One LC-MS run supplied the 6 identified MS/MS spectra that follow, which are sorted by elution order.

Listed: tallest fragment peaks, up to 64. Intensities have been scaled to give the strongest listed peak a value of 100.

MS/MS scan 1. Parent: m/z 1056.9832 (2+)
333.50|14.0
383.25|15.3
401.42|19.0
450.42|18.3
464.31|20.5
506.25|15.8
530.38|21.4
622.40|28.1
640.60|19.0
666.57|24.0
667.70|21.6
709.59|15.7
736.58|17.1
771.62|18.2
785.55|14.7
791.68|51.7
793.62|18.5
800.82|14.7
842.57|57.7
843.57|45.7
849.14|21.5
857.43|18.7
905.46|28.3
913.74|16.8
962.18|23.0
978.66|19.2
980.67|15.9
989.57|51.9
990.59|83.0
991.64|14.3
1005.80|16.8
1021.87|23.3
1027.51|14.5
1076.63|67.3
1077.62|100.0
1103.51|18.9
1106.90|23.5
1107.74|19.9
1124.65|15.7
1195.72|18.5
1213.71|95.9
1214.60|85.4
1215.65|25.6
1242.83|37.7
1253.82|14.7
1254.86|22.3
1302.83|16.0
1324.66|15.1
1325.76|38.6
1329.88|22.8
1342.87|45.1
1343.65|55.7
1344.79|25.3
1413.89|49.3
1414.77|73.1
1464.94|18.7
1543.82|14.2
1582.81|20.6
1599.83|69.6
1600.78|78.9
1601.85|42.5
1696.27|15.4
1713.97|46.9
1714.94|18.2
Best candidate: SSLLLGEAEHSFGYC[Carbamidomethyl]ETGR
Conf.: 0.99
Close rivals: nothing close
Molecular formula: C90H137N25O32S
Intensity explained: 39%
Peak labels:
333.50|14.0 y3
383.25|15.3 none
401.42|19.0 b4
450.42|18.3 none
464.31|20.5 none
506.25|15.8 none
530.38|21.4 none
622.40|28.1 y5
640.60|19.0 none
666.57|24.0 none
667.70|21.6 none
709.59|15.7 none
736.58|17.1 none
771.62|18.2 b8
785.55|14.7 y6
791.68|51.7 none
793.62|18.5 none
800.82|14.7 none
842.57|57.7 y7
843.57|45.7 none
849.14|21.5 none
857.43|18.7 none
905.46|28.3 none
913.74|16.8 y16(2+)
962.18|23.0 none
978.66|19.2 none
980.67|15.9 none
989.57|51.9 y8
990.59|83.0 none
991.64|14.3 none
1005.80|16.8 none
1021.87|23.3 none
1027.51|14.5 none
1076.63|67.3 y9
1077.62|100.0 none
1103.51|18.9 none
1106.90|23.5 none
1107.74|19.9 none
1124.65|15.7 b11
1195.72|18.5 y10-H2O
1213.71|95.9 y10
1214.60|85.4 y10 13C
1215.65|25.6 none
1242.83|37.7 none
1253.82|14.7 b12-H2O
1254.86|22.3 none
1302.83|16.0 none
1324.66|15.1 y11-H2O
1325.76|38.6 none
1329.88|22.8 none
1342.87|45.1 y11
1343.65|55.7 none
1344.79|25.3 none
1413.89|49.3 y12
1414.77|73.1 none
1464.94|18.7 none
1543.82|14.2 none
1582.81|20.6 y14-NH3
1599.83|69.6 y14
1600.78|78.9 y14 13C
1601.85|42.5 none
1696.27|15.4 none
1713.97|46.9 none
1714.94|18.2 none

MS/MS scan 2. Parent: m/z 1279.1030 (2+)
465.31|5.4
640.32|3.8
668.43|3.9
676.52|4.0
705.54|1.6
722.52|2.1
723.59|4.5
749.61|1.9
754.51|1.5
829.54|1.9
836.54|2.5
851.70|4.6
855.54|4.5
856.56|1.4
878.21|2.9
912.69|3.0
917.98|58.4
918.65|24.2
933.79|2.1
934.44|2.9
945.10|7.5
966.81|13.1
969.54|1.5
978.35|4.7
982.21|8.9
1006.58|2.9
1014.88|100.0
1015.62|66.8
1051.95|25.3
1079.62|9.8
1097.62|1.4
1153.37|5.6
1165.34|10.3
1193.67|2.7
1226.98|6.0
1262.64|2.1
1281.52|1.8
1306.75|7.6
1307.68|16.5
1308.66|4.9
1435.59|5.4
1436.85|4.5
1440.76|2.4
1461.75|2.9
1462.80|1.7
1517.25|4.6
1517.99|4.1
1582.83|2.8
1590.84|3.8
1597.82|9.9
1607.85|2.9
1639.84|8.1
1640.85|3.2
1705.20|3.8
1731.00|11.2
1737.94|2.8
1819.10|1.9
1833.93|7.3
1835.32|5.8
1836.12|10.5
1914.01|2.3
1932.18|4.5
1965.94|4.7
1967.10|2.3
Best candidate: TEAVEPPPPGFEPLQLTDEDGYR
Conf.: 0.90
Close rivals: nothing close
Molecular formula: C114H169N27O40
Intensity explained: 31%
From protein: Something that sticks like glue, isoform A (snama, Q9XZ21)
Position in protein: 672-694
Organism: Drosophila melanogaster
Peak labels:
465.31|5.4 none
640.32|3.8 none
668.43|3.9 none
676.52|4.0 none
705.54|1.6 none
722.52|2.1 none
723.59|4.5 none
749.61|1.9 none
754.51|1.5 none
829.54|1.9 none
836.54|2.5 none
851.70|4.6 none
855.54|4.5 y7
856.56|1.4 y7 13C
878.21|2.9 none
912.69|3.0 none
917.98|58.4 none
918.65|24.2 b9
933.79|2.1 none
934.44|2.9 none
945.10|7.5 none
966.81|13.1 none
969.54|1.5 none
978.35|4.7 none
982.21|8.9 none
1006.58|2.9 none
1014.88|100.0 y18(2+)
1015.62|66.8 none
1051.95|25.3 none
1079.62|9.8 none
1097.62|1.4 none
1153.37|5.6 none
1165.34|10.3 none
1193.67|2.7 none
1226.98|6.0 none
1262.64|2.1 none
1281.52|1.8 none
1306.75|7.6 y11
1307.68|16.5 none
1308.66|4.9 none
1435.59|5.4 y12
1436.85|4.5 none
1440.76|2.4 none
1461.75|2.9 b14
1462.80|1.7 b14 13C
1517.25|4.6 none
1517.99|4.1 none
1582.83|2.8 y13
1590.84|3.8 none
1597.82|9.9 none
1607.85|2.9 none
1639.84|8.1 y14
1640.85|3.2 y14 13C
1705.20|3.8 none
1731.00|11.2 none
1737.94|2.8 none
1819.10|1.9 none
1833.93|7.3 y16
1835.32|5.8 none
1836.12|10.5 none
1914.01|2.3 y17-NH3
1932.18|4.5 none
1965.94|4.7 none
1967.10|2.3 none

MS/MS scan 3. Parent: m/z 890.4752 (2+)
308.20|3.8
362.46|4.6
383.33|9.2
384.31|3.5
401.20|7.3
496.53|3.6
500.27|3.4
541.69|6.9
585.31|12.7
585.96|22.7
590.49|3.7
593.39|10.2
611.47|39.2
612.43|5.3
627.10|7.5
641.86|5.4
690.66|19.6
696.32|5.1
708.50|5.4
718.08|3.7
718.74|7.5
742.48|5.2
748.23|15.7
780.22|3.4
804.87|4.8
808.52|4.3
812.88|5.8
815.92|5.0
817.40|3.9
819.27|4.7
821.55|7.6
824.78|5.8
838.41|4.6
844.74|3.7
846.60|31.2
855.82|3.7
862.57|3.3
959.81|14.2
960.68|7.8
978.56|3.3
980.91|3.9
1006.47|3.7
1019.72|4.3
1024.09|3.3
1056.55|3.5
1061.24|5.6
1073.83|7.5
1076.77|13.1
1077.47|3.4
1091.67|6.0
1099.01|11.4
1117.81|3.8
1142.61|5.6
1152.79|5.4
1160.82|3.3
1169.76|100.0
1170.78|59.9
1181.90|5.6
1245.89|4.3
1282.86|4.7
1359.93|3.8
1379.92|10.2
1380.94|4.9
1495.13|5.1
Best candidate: GDIDPLPIIQQVEAGSK
Conf.: 0.99
Close rivals: nothing close
Molecular formula: C78H130N20O27
Intensity explained: 62%
Peak labels:
308.20|3.8 none
362.46|4.6 y4
383.33|9.2 b4-H2O
384.31|3.5 none
401.20|7.3 b4
496.53|3.6 none
500.27|3.4 none
541.69|6.9 none
585.31|12.7 y11(2+)
585.96|22.7 none
590.49|3.7 y6
593.39|10.2 b6-H2O
611.47|39.2 b6
612.43|5.3 b6 13C
627.10|7.5 none
641.86|5.4 none
690.66|19.6 y13(2+)
696.32|5.1 none
708.50|5.4 b7
718.08|3.7 none
718.74|7.5 none
742.48|5.2 none
748.23|15.7 y14(2+)
780.22|3.4 none
804.87|4.8 none
808.52|4.3 none
812.88|5.8 none
815.92|5.0 none
817.40|3.9 none
819.27|4.7 none
821.55|7.6 b8
824.78|5.8 none
838.41|4.6 none
844.74|3.7 none
846.60|31.2 y8
855.82|3.7 none
862.57|3.3 none
959.81|14.2 y9
960.68|7.8 y9 13C
978.56|3.3 none
980.91|3.9 none
1006.47|3.7 none
1019.72|4.3 none
1024.09|3.3 none
1056.55|3.5 none
1061.24|5.6 none
1073.83|7.5 none
1076.77|13.1 none
1077.47|3.4 none
1091.67|6.0 none
1099.01|11.4 none
1117.81|3.8 none
1142.61|5.6 none
1152.79|5.4 y11-NH3
1160.82|3.3 none
1169.76|100.0 y11
1170.78|59.9 y11 13C
1181.90|5.6 none
1245.89|4.3 none
1282.86|4.7 y12
1359.93|3.8 none
1379.92|10.2 y13
1380.94|4.9 y13 13C
1495.13|5.1 none

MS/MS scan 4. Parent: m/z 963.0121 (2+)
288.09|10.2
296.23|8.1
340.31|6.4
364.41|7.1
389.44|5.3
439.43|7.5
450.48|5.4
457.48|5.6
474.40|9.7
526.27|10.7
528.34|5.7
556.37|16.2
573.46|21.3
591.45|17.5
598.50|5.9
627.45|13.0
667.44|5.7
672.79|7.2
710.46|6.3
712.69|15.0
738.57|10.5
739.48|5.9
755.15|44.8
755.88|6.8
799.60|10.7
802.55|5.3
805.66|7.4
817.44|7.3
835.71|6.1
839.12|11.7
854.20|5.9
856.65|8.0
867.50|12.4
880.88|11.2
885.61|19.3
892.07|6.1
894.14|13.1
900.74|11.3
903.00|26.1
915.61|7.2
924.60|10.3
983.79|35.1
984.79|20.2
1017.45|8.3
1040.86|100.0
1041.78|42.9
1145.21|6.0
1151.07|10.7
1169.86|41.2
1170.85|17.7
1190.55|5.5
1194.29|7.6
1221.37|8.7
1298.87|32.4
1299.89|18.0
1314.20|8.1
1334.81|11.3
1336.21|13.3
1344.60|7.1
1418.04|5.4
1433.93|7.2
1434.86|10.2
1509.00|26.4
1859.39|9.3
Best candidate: EASEPIEEGPLTVVSVLR
Conf.: 0.99
Close rivals: nothing close
Molecular formula: C84H141N21O30
Intensity explained: 59%
From protein: Uncharacterized protein CG7065 (CG7065, Q7YZA2)
Position in protein: 587-604
Organism: Drosophila melanogaster
Peak labels:
288.09|10.2 none
296.23|8.1 none
340.31|6.4 none
364.41|7.1 none
389.44|5.3 a4
439.43|7.5 none
450.48|5.4 none
457.48|5.6 y4-NH3
474.40|9.7 y4
526.27|10.7 none
528.34|5.7 none
556.37|16.2 none
573.46|21.3 y5
591.45|17.5 none
598.50|5.9 none
627.45|13.0 b6
667.44|5.7 none
672.79|7.2 none
710.46|6.3 none
712.69|15.0 none
738.57|10.5 b7-H2O
739.48|5.9 none
755.15|44.8 y14(2+)
755.88|6.8 none
799.60|10.7 none
802.55|5.3 none
805.66|7.4 none
817.44|7.3 none
835.71|6.1 none
839.12|11.7 none
854.20|5.9 y16-H2O(2+)
856.65|8.0 none
867.50|12.4 b8-H2O
880.88|11.2 none
885.61|19.3 b8
892.07|6.1 none
894.14|13.1 none
900.74|11.3 none
903.00|26.1 none
915.61|7.2 none
924.60|10.3 b9-H2O
983.79|35.1 y9
984.79|20.2 y9 13C
1017.45|8.3 none
1040.86|100.0 y10
1041.78|42.9 y10 13C
1145.21|6.0 none
1151.07|10.7 none
1169.86|41.2 y11
1170.85|17.7 y11 13C
1190.55|5.5 none
1194.29|7.6 none
1221.37|8.7 none
1298.87|32.4 y12
1299.89|18.0 y12 13C
1314.20|8.1 none
1334.81|11.3 b13-H2O
1336.21|13.3 none
1344.60|7.1 none
1418.04|5.4 none
1433.93|7.2 b14-H2O
1434.86|10.2 b14-NH3
1509.00|26.4 y14
1859.39|9.3 none

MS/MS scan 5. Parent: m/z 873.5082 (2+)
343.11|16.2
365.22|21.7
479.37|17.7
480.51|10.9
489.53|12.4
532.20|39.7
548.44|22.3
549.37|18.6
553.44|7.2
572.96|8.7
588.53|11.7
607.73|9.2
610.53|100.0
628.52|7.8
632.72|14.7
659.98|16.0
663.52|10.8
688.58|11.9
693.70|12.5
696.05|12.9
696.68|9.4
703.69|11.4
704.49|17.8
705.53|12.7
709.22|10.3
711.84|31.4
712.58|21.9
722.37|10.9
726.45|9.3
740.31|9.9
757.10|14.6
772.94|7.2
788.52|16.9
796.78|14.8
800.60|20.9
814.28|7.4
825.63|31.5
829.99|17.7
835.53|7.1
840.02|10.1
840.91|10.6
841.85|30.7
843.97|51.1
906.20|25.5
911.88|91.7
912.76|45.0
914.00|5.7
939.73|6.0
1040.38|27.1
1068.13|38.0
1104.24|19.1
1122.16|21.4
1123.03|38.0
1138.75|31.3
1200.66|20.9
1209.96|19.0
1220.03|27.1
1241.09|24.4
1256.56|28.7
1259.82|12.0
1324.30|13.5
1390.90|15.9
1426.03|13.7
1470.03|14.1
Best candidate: IELDGPPIPLIVNLSR
Conf.: 0.90
Close rivals: nothing close
Molecular formula: C80H136N20O23
Intensity explained: 18%
From protein: Dosage compensation regulator mle (mle, P24785)
Position in protein: 294-309
Organism: Drosophila melanogaster
Peak labels:
343.11|16.2 none
365.22|21.7 none
479.37|17.7 none
480.51|10.9 none
489.53|12.4 none
532.20|39.7 none
548.44|22.3 none
549.37|18.6 none
553.44|7.2 none
572.96|8.7 none
588.53|11.7 y5
607.73|9.2 none
610.53|100.0 none
628.52|7.8 none
632.72|14.7 none
659.98|16.0 none
663.52|10.8 none
688.58|11.9 none
693.70|12.5 none
696.05|12.9 y13(2+)
696.68|9.4 none
703.69|11.4 none
704.49|17.8 b7-H2O
705.53|12.7 none
709.22|10.3 none
711.84|31.4 none
712.58|21.9 none
722.37|10.9 b7
726.45|9.3 none
740.31|9.9 none
757.10|14.6 none
772.94|7.2 none
788.52|16.9 none
796.78|14.8 none
800.60|20.9 none
814.28|7.4 y7
825.63|31.5 none
829.99|17.7 none
835.53|7.1 b8
840.02|10.1 none
840.91|10.6 none
841.85|30.7 none
843.97|51.1 none
906.20|25.5 none
911.88|91.7 y8
912.76|45.0 y8 13C
914.00|5.7 none
939.73|6.0 none
1040.38|27.1 none
1068.13|38.0 none
1104.24|19.1 none
1122.16|21.4 none
1123.03|38.0 none
1138.75|31.3 none
1200.66|20.9 y11-H2O
1209.96|19.0 none
1220.03|27.1 none
1241.09|24.4 none
1256.56|28.7 none
1259.82|12.0 none
1324.30|13.5 none
1390.90|15.9 y13
1426.03|13.7 none
1470.03|14.1 none

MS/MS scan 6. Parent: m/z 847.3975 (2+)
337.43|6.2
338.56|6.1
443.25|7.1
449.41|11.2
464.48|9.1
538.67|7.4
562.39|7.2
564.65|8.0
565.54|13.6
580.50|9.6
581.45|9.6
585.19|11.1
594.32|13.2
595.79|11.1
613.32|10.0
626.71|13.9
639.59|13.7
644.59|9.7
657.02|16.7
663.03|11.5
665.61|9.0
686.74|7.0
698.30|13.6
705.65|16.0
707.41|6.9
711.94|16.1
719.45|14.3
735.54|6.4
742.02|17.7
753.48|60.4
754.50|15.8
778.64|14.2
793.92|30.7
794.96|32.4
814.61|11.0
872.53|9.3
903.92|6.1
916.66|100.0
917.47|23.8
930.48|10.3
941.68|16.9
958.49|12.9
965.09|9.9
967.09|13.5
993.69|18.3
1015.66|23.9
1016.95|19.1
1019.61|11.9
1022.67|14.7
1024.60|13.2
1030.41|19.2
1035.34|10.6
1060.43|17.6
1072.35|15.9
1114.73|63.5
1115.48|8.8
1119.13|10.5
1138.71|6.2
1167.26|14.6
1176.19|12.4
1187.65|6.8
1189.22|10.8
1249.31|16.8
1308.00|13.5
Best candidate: DFLGFVVYPFDC[Carbamidomethyl]SK
Conf.: 0.90
Close rivals: nothing close
Molecular formula: C81H112N16O22S
Intensity explained: 34%
From protein: Tequila, isoform G (teq, Q9VSU2)
Position in protein: 1397-1410
Organism: Drosophila melanogaster
Peak labels:
337.43|6.2 none
338.56|6.1 none
443.25|7.1 none
449.41|11.2 none
464.48|9.1 none
538.67|7.4 none
562.39|7.2 b5-H2O
564.65|8.0 none
565.54|13.6 none
580.50|9.6 b5
581.45|9.6 none
585.19|11.1 none
594.32|13.2 none
595.79|11.1 none
613.32|10.0 none
626.71|13.9 none
639.59|13.7 none
644.59|9.7 none
657.02|16.7 none
663.03|11.5 none
665.61|9.0 none
686.74|7.0 none
698.30|13.6 none
705.65|16.0 none
707.41|6.9 none
711.94|16.1 none
719.45|14.3 none
735.54|6.4 y6-H2O
742.02|17.7 none
753.48|60.4 y6
754.50|15.8 y6 13C
778.64|14.2 b7
793.92|30.7 none
794.96|32.4 none
814.61|11.0 none
872.53|9.3 none
903.92|6.1 none
916.66|100.0 y7
917.47|23.8 y7 13C
930.48|10.3 none
941.68|16.9 b8
958.49|12.9 none
965.09|9.9 none
967.09|13.5 none
993.69|18.3 none
1015.66|23.9 y8
1016.95|19.1 none
1019.61|11.9 none
1022.67|14.7 none
1024.60|13.2 none
1030.41|19.2 none
1035.34|10.6 none
1060.43|17.6 none
1072.35|15.9 none
1114.73|63.5 y9
1115.48|8.8 none
1119.13|10.5 none
1138.71|6.2 none
1167.26|14.6 none
1176.19|12.4 none
1187.65|6.8 none
1189.22|10.8 none
1249.31|16.8 none
1308.00|13.5 none

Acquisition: Sample species: Drosophila melanogaster. Sample details: strain: S2; material: cells, immunoprecipitated gel band. Proteolysis was carried out with trypsin. Acquisition details: instrument LTQ Orbitrap Elite, fragmentation CID. Expect fragment mass errors of up to 0.5 m/z.